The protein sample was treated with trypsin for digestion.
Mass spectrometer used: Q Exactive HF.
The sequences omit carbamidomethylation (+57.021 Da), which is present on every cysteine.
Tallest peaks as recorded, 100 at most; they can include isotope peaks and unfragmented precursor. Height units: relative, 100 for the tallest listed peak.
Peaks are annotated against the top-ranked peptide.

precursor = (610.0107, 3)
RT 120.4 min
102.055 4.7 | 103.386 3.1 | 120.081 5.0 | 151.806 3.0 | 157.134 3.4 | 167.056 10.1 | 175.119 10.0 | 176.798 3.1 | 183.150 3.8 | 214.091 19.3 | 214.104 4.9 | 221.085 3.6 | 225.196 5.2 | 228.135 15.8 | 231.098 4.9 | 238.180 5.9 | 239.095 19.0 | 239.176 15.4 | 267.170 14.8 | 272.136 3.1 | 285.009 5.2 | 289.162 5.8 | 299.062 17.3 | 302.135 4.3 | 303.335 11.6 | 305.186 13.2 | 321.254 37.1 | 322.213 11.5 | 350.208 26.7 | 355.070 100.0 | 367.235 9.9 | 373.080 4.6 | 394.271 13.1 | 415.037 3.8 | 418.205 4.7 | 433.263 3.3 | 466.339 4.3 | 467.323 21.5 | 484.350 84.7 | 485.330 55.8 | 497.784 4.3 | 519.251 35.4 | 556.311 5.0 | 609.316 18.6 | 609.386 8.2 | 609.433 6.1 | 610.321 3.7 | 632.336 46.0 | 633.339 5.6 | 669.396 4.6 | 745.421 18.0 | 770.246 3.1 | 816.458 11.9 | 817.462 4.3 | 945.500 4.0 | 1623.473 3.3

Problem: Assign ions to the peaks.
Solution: 102.06 E immonium | 175.12 y1 | 228.14 b2 | 272.14 y2-NH3 | 289.16 y2 | 302.14 int TEA | 418.21 y3 | 519.25 y4 | 556.31 b5 | 632.34 y5 | 633.34 y5 M+1 | 669.40 b6 | 745.42 y6 | 816.46 y7 | 817.46 y7 M+1 | 945.50 y8

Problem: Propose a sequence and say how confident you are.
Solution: INVQTLLTEAILTENR
Match confidence: confident, 99%

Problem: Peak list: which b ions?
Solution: b2, b5 and b6.

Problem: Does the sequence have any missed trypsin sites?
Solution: No missed cleavages.

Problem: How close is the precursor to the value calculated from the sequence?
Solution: The computed m/z is 610.0107; the error is therefore +0.1 ppm.